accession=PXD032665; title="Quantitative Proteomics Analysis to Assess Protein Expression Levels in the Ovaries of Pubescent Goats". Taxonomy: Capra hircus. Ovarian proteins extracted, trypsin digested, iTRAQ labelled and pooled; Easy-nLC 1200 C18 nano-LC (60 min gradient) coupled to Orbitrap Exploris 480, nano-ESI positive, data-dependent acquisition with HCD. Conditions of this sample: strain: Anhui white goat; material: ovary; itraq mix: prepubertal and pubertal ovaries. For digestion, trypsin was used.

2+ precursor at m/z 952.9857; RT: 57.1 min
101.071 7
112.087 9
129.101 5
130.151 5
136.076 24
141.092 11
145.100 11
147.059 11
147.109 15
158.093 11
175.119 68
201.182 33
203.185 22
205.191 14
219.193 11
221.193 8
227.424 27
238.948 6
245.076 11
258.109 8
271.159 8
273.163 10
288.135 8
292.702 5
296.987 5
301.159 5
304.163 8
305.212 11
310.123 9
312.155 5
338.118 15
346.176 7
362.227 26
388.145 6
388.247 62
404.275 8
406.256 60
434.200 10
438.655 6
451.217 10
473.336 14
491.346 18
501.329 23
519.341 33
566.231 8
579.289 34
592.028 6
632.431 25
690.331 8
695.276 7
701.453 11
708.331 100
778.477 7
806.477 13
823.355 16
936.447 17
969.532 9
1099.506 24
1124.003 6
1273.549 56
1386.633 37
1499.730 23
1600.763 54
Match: (itraq8)-TIIC(pam)YIDEQFER
Match probability: 0.90
Precursor mass error: -4.6 ppm
Backbone bonds with an ion: 10 of 11
Protein's organism: Capra hircus
Precursor neutral mass: 1903.957 Da
Ions assigned: 175.119 is y1, 304.163 is y2, 579.289 is y4, 708.331 is y5, 823.355 is y6, 936.447 is y7, 1099.506 is y8, 1273.549 is y9, 1386.633 is y10, 1499.730 is y11, 406.256 is b1, 519.341 is b2, 632.431 is b3, 806.477 is b4, 969.532 is b5, 158.093 is y1-NH3, 434.200 is y3-NH3, 690.331 is y5-H2O, 501.329 is b2-H2O, 491.346 is a2, 778.477 is a4, 245.076 is internal DE, 258.109 is internal EQ, 288.135 is internal IC(pam), 310.123 is internal C(pam)Y-CO, 338.118 is internal C(pam)Y, 566.231 is internal C(pam)YID, 101.071 is Q immonium, 112.087 is R-NH3 immonium, 136.076 is Y immonium, 305.212 is whole tag